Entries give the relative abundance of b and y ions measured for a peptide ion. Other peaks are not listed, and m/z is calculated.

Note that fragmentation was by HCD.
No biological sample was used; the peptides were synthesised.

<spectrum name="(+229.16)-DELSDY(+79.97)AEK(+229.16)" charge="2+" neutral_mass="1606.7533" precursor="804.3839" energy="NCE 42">
<mzs>345.197 376.276 474.240 505.318 576.355 587.324 674.356 789.383 819.385 934.412 1021.444 1032.412 1103.450 1134.528 1232.492 1263.571</mzs>
<intensities>100.0 63.0 84.0 17.0 15.0 24.0 11.0 40.0 9.0 3.0 5.0 6.0 2.0 2.0 3.0 1.0</intensities>
<assignment>"b1" "y1" "b2" "y2" "y3" "b3" "b4" "b5" "y4" "y5" "y6" "b6" "b7" "y7" "b8" "y8"</assignment>
</spectrum>

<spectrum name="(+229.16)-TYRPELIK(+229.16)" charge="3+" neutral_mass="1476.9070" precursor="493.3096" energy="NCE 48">
<mzs>325.695 331.218 374.221 376.276 438.742 489.360 494.281 495.285 574.355 602.444 731.486 828.539 876.478</mzs>
<intensities>11.0 59.0 2.0 100.0 30.0 52.0 36.0 14.0 2.0 27.0 9.0 19.0 6.0</intensities>
<assignment>"b3^2" "b1" "b4^2" "y1" "b5^2" "y2" "b2" "b6^2" "y7^2" "y3" "y4" "y5" "b5"</assignment>
</spectrum>

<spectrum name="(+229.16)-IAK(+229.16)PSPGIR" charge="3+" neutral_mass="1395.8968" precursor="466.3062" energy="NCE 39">
<mzs>175.119 288.203 343.254 345.224 386.278 414.291 434.805 442.277 478.321 492.314 526.847 527.832 529.309 555.358 611.900 626.362 771.549 983.620 1054.657</mzs>
<intensities>100.0 3.0 32.0 2.0 60.0 18.0 2.0 20.0 68.0 11.0 1.0 39.0 4.0 81.0 15.0 38.0 3.0 1.0 3.0</intensities>
<assignment>"y1" "y2" "b1" "y3" "b3^2" "b2" "b4^2" "y4" "b5^2" "y7^2" "b6^2" "y8^2" "y5" "b7^2" "b8^2" "y6" "b3" "y7" "y8"</assignment>
</spectrum>

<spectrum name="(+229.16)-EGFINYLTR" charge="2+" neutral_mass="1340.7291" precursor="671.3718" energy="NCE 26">
<mzs>175.119 276.167 359.213 389.251 416.234 552.314 563.303 666.357 676.387 779.441 790.430 926.509 953.493 983.531 1066.577 1167.625</mzs>
<intensities>100.0 11.0 67.0 8.0 11.0 10.0 30.0 18.0 31.0 20.0 68.0 14.0 71.0 79.0 61.0 65.0</intensities>
<assignment>"y1" "y2" "b1" "y3" "b2" "y4" "b3" "y5" "b4" "y6" "b5" "y7" "b6" "y8" "b7" "b8"</assignment>
</spectrum>

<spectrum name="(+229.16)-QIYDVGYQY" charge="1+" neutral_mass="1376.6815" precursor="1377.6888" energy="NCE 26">
<mzs>310.140 358.229 471.313 629.293 634.376 749.403 848.472 905.493 907.383 1020.467 1068.556 1196.615</mzs>
<intensities>1.0 17.0 24.0 1.0 23.0 100.0 66.0 35.0 1.0 2.0 46.0 44.0</intensities>
<assignment>"y2" "b1" "b2" "y5" "b3" "b4" "b5" "b6" "y7" "y8" "b7" "b8"</assignment>
</spectrum>

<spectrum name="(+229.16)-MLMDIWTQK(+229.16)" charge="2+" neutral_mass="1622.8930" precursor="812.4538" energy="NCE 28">
<mzs>361.211 376.276 474.295 504.334 605.335 720.362 791.461 833.446 904.545 1019.572 1120.573 1150.613 1248.632 1263.697</mzs>
<intensities>49.0 32.0 43.0 17.0 26.0 100.0 67.0 66.0 67.0 41.0 7.0 26.0 11.0 32.0</intensities>
<assignment>"b1" "y1" "b2" "y2" "b3" "b4" "y4" "b5" "y5" "y6" "b7" "y7" "b8" "y8"</assignment>
</spectrum>

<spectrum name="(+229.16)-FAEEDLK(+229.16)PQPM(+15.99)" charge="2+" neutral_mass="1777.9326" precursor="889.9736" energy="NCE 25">
<mzs>263.106 488.217 646.369 758.924 821.388 958.559 1291.730 1516.841</mzs>
<intensities>50.0 37.5 37.5 100.0 37.5 25.0 62.5 12.5</intensities>
<assignment>"y2" "y4" "b7^2" "b9^2" "b5" "y6" "b7" "b9"</assignment>
</spectrum>

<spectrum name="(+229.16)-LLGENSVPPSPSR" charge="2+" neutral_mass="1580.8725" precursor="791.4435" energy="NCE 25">
<mzs>175.119 343.254 359.204 446.236 456.338 513.360 543.289 640.341 642.402 739.410 756.445 826.442 843.477 940.485 942.546 1039.599 1069.527 1126.549 1223.683 1239.633 1407.768</mzs>
<intensities>10.0 40.0 9.0 2.0 26.0 5.0 6.0 100.0 17.0 7.0 7.0 8.0 22.0 17.0 90.0 3.0 5.0 30.0 6.0 33.0 4.0</intensities>
<assignment>"y1" "b1" "y3" "y4" "b2" "b3" "y5" "y6" "b4" "y7" "b5" "y8" "b6" "y9" "b7" "b8" "y10" "y11" "b10" "y12" "b12"</assignment>
</spectrum>

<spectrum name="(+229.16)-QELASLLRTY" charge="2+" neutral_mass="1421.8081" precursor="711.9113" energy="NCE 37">
<mzs>182.081 283.129 358.229 439.230 487.271 552.314 570.851 600.355 665.398 671.393 752.430 758.425 823.467 871.509 936.551 984.593 1065.594</mzs>
<intensities>22.0 39.0 48.0 9.0 65.0 8.0 38.0 46.0 8.0 55.0 19.0 100.0 30.0 54.0 43.0 28.0 45.0</intensities>
<assignment>"y1" "y2" "b1" "y3" "b2" "y4" "b8^2" "b3" "y5" "b4" "y6" "b5" "y7" "b6" "y8" "b7" "y9"</assignment>
</spectrum>

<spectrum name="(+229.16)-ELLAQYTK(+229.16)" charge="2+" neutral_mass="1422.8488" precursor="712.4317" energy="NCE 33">
<mzs>359.213 376.276 472.297 477.323 585.381 640.387 656.418 768.445 784.477 839.482 947.540 952.567 1048.588 1065.651</mzs>
<intensities>100.0 46.1 84.6 46.1 76.9 46.1 50.0 34.6 38.5 50.0 11.5 23.1 7.7 19.2</intensities>
<assignment>"b1" "y1" "b2" "y2" "b3" "y3" "b4" "y4" "b5" "y5" "b6" "y6" "b7" "y7"</assignment>
</spectrum>

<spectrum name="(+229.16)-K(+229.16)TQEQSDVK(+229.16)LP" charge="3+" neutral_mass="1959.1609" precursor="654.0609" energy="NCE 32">
<mzs>116.071 294.218 344.742 408.771 473.292 537.321 580.837 586.413 587.428 638.351 685.481 687.885 800.508 816.534 866.514 887.540 1015.599 1374.763</mzs>
<intensities>19.7 16.4 11.5 18.0 49.2 50.8 27.9 23.0 21.3 100.0 37.7 27.9 8.2 6.6 16.4 21.3 11.5 9.8</intensities>
<assignment>"y1" "b1^2" "b2^2" "b3^2" "b4^2" "b5^2" "b6^2" "y3" "b1" "b7^2" "y4" "b8^2" "y5" "b3" "b9^2" "y6" "y7" "b8"</assignment>
</spectrum>

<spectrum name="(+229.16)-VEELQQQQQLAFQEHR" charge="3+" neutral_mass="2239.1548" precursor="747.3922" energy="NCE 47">
<mzs>175.119 312.178 329.239 441.220 458.281 569.279 587.324 700.408 716.347 787.385 828.466 900.469 956.525 1028.527</mzs>
<intensities>36.0 30.0 30.0 4.0 51.0 5.0 100.0 28.0 6.0 7.0 14.0 4.0 3.0 2.0</intensities>
<assignment>"y1" "y2" "b1" "y3" "b2" "y4" "b3" "b4" "y5" "y6" "b5" "y7" "b6" "y8"</assignment>
</spectrum>

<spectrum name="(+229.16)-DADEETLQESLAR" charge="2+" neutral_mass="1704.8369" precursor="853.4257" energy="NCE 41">
<mzs>175.119 246.156 345.197 359.240 416.234 446.272 531.261 575.315 660.304 703.373 789.346 816.457 890.394 917.505 1003.478 1046.548 1131.537 1175.590 1260.579 1290.617 1361.654 1460.695 1531.733</mzs>
<intensities>94.0 16.0 74.0 12.0 20.0 58.0 100.0 12.0 52.0 11.0 73.0 12.0 78.0 22.0 27.0 16.0 16.0 40.0 6.0 6.0 29.0 2.0 6.0</intensities>
<assignment>"y1" "y2" "b1" "y3" "b2" "y4" "b3" "y5" "b4" "y6" "b5" "y7" "b6" "y8" "b7" "y9" "b8" "y10" "b9" "y11" "y12" "b11" "b12"</assignment>
</spectrum>

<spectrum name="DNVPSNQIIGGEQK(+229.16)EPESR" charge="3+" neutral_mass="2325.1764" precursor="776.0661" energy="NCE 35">
<mzs>175.119 230.077 262.151 329.146 487.777 488.246 551.806 616.328 617.289 644.838 673.349 729.891 786.433 850.462 907.484 951.000 999.526 1049.061 1102.605 1288.669 1345.691 1458.775 1571.859</mzs>
<intensities>20.0 100.0 26.0 5.0 2.0 29.0 5.0 2.0 4.0 8.0 38.0 50.0 22.0 9.0 9.0 17.0 45.0 2.0 2.0 2.0 9.0 8.0 3.0</intensities>
<assignment>"y1" "b2" "y2" "b3" "y6^2" "y4" "y7^2" "y8^2" "y5" "y9^2" "y10^2" "y11^2" "y12^2" "y13^2" "y14^2" "y15^2" "y16^2" "y17^2" "y7" "y9" "y10" "y11" "y12"</assignment>
</spectrum>